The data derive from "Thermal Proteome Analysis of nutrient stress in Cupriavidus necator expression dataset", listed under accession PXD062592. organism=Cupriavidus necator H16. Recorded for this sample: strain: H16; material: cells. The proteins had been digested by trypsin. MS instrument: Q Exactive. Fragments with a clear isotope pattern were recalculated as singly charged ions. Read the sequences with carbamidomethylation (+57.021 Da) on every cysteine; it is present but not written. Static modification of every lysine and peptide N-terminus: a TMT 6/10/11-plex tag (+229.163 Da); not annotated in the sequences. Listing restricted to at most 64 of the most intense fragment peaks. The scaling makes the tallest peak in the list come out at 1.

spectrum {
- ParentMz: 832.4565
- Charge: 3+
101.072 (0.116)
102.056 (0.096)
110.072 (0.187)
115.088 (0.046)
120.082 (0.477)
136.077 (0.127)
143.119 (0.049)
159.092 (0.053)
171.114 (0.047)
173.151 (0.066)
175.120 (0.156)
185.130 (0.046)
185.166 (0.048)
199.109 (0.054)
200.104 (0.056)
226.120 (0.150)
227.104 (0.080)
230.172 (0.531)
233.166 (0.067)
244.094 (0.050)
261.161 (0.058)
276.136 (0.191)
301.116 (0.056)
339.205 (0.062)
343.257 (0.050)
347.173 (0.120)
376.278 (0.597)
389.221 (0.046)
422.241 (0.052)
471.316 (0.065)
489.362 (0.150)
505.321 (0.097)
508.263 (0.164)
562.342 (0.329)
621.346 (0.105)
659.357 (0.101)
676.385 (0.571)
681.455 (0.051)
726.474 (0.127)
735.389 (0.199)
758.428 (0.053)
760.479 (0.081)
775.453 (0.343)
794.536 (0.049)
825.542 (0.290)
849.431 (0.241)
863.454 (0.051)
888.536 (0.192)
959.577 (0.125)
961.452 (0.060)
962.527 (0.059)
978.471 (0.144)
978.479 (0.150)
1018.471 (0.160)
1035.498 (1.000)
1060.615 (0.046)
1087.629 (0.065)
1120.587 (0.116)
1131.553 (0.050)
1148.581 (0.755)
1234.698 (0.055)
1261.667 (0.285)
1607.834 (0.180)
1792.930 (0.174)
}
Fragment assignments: immonium Q = 101.072; immonium E = 102.056; immonium F = 120.082; immonium Y = 136.077; int(GL-CO) = 143.119; int(GL) = 171.114; int(AL) = 185.130; int(QA) = 200.104; intact tag = 230.172; int(LF-CO) = 233.166; int(NE) = 244.094; int(LF) = 261.161; int(FQ) = 276.136; int(NEG) = 301.116; int(FQA) = 347.173; y1 = 376.278; int(LFQ) = 389.221; y2 = 505.321; b2 = 508.263; y3 = 562.342; b3 = 621.346; y4-NH3 = 659.357; y4 = 676.385; b4 = 735.389; y5-NH3 = 758.428; y5 = 775.453; b5 = 849.431; y6 = 888.536; y7 = 959.577; b6-NH3 = 961.452; b6 = 978.471; b7-NH3 = 1018.471; b7 = 1035.498; y8 = 1087.629; a8 = 1120.587; b8-NH3 = 1131.553; b8 = 1148.581; y9 = 1234.698; b9 = 1261.667; b12 = 1607.834
Best match: YDINNEGLLFQALVNGEK (0.99)
Mods: only the fixed ones | Chemical formula: C107[13C]8H181N25[15N]2O34 | Monoisotopic mass: 2494.3473 Da | Explained intensity: 78% | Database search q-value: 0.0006 | Source protein: DUF1488 domain-containing protein (H16_A1365, Q0KBX0) | Species: Cupriavidus necator